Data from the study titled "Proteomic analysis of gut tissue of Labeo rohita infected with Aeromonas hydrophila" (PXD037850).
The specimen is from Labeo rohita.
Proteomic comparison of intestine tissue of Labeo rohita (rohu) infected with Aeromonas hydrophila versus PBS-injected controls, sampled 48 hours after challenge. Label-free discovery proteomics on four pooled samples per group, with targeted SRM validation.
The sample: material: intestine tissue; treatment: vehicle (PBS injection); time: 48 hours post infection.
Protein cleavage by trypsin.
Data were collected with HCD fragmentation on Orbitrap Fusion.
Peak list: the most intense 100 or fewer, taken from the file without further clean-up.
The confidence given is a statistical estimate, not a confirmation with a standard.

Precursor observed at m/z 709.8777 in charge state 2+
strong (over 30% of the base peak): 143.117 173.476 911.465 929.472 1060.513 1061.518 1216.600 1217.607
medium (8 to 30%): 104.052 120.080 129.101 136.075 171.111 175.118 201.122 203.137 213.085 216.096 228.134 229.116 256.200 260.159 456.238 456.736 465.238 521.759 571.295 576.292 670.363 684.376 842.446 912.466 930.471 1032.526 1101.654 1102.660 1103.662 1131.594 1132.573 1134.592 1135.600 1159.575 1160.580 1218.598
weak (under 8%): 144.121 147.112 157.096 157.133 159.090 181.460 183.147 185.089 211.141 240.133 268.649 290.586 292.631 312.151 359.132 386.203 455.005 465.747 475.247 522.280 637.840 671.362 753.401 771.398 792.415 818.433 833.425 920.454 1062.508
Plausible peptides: {"RLWDLSASMVGLA": 0.99}
Molecular formula: C63H103N17O18S; Precursor mass error: +1.5 ppm; Intensity explained: 64%; Observed mass: 1417.741 Da; Order not fixed by the main ion series: R1-D4, L12-A13
Peak labels: 104.052 imm(M), 129.101 internal VG-CO, 143.117 internal GL-CO, 144.121 internal GL-CO 13C, 157.096 internal VG, 159.090 imm(W), 171.111 internal GL, 201.122 internal LS, 203.137 y2, 229.116 internal DL, 260.159 y3, 386.203 b6^2, 456.238 b8-H2O^2, 456.736 b8-H2O^2 13C, 465.238 b8^2, 521.759 b9-H2O^2, 571.295 b4, 684.376 b5, 753.401 b6-H2O, 771.398 b6, 842.446 b7, 911.465 b8-H2O, 912.466 b8-H2O 13C, 929.472 b8, 930.471 b8 13C, 1032.526 a9, 1060.513 b9, 1061.518 b9 13C, 1131.594 a10, 1159.575 b10, 1160.580 b10 13C, 1216.600 b11, 1217.607 b11 13C